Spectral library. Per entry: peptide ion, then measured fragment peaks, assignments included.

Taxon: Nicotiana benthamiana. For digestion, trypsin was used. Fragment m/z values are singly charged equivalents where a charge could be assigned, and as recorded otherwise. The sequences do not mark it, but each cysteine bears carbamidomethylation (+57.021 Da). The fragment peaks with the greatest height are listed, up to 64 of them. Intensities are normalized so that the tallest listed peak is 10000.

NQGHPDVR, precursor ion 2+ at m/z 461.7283
MZ=102.055|INT=179
MZ=110.071|INT=1017 immonium H
MZ=115.050|INT=196
MZ=129.102|INT=936
MZ=130.086|INT=249
MZ=132.076|INT=1983
MZ=147.113|INT=657
MZ=149.044|INT=814
MZ=159.076|INT=275
MZ=167.055|INT=529
MZ=167.093|INT=374
MZ=175.119|INT=1100 y(1)
MZ=195.087|INT=355
MZ=205.064|INT=194
MZ=210.025|INT=268
MZ=211.095|INT=291
MZ=216.098|INT=445
MZ=226.082|INT=947 b(2)-NH3
MZ=226.962|INT=258
MZ=240.135|INT=269
MZ=243.109|INT=1353 b(2)
MZ=244.165|INT=203
MZ=252.036|INT=244
MZ=274.017|INT=1889
MZ=274.187|INT=8574 y(2)
MZ=287.172|INT=455
MZ=300.129|INT=440 b(3)
MZ=307.994|INT=422
MZ=312.167|INT=436 y(5)++
MZ=313.958|INT=438
MZ=315.956|INT=2040
MZ=340.676|INT=565 y(6)++
MZ=341.018|INT=5330
MZ=350.146|INT=385 internal-HPD
MZ=359.028|INT=10000
MZ=374.157|INT=259
MZ=395.700|INT=312 y(7)-H2O++
MZ=404.707|INT=273 y(7)++
MZ=405.208|INT=280 y(7)++ isotope
MZ=409.194|INT=1029 a(4)
MZ=420.162|INT=330 b(4)-NH3
MZ=423.697|INT=290
MZ=429.088|INT=7793
MZ=429.218|INT=1152
MZ=437.189|INT=1426 b(4)
MZ=445.120|INT=1251
MZ=486.267|INT=4522 y(4)
MZ=587.325|INT=419
MZ=588.327|INT=431
MZ=615.219|INT=309
MZ=623.325|INT=1226 y(5)
MZ=632.242|INT=603 b(6)-NH3
MZ=649.269|INT=1802 b(6)
MZ=656.170|INT=173
MZ=680.347|INT=5335 y(6)
MZ=717.367|INT=202
MZ=774.390|INT=325
MZ=784.379|INT=337
MZ=791.382|INT=1109 y(7)-NH3
MZ=818.390|INT=2738
MZ=885.203|INT=175
MZ=887.400|INT=2033
MZ=905.420|INT=1844
MZ=922.449|INT=5045 precursor
Certainty: 99%